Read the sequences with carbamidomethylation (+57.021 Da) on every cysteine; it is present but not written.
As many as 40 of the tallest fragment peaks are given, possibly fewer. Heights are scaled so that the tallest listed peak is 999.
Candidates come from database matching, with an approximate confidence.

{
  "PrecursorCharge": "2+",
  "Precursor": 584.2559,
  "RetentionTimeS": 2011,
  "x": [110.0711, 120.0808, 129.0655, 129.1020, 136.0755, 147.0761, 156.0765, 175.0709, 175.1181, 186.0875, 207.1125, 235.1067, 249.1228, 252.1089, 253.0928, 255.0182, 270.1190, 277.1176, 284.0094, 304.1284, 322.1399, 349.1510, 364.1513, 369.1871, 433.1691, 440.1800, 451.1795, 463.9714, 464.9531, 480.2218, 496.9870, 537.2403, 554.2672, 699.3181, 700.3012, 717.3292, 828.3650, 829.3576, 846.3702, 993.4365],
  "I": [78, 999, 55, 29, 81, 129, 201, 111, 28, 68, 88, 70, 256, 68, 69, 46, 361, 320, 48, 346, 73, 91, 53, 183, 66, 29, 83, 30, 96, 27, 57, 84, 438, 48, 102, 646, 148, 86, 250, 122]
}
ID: SSFEYGQVNH [confident, 99%]
Mods: none
Precursor mass error: -1.7 ppm
Explained intensity: 92%
Protein: Gamma-tubulin complex component 2 (TUBGCP2, Q9BSJ2)
Protein positions: 281-290
Organism: Homo sapiens
Precursor neutral mass: 1166.497 Da
Order not shown by the fragments: G6-Q7
Explained peaks: 110.0711 = imm(H); 120.0808 = imm(F); 136.0755 = imm(Y); 147.0761 = a2; 156.0765 = y1; 175.0709 = b2; 186.0875 = internal GQ; 207.1125 = internal SF-28; 235.1067 = internal SF; 249.1228 = internal FE-28; 252.1089 = y2-18; 253.0928 = y2-17; 270.1190 = y2; 277.1176 = internal FE; 304.1284 = b3-18; 322.1399 = b3; 349.1510 = internal YGQ; 364.1513 = internal SFE; 369.1871 = y3; 433.1691 = b4-18; 440.1800 = internal FEY; 451.1795 = b4; 480.2218 = y4-17; 537.2403 = y5-17; 554.2672 = y5; 700.3012 = y6-17; 717.3292 = y6; 828.3650 = y7-18; 846.3702 = y7; 993.4365 = y8

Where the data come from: Sample species: Homo sapiens. Fragmentation was done with HCD.